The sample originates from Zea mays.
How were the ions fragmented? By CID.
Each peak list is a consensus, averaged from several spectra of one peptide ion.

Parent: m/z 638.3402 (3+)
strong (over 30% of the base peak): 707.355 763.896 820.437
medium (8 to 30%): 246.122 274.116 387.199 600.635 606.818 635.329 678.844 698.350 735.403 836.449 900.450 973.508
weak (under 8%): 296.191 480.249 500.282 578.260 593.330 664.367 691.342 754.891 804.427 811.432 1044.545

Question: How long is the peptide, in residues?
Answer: 19 residues long.

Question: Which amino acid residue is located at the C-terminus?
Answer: Arginine, symbol R.

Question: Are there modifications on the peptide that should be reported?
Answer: Yes. Modification entry: carbamidomethylation on C2.

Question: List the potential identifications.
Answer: IC[Carbamidomethyl]IIGSGPAAHTAAIYAAR (confidence 99%)

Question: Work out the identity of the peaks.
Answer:
246.122	a2
274.116	b2
387.199	b3
480.249	y4
500.282	b4
593.330	y5
600.635	y18+++
606.818	y12++
635.329	y13++
664.367	y6
678.844	y14++
698.350	y15-H2O++
707.355	y15++
735.403	y7
754.891	y16-H2O++
763.896	y16++
811.432	y17-H2O++
820.437	y17++
836.449	y8
900.450	y18++
973.508	y9
1044.545	y10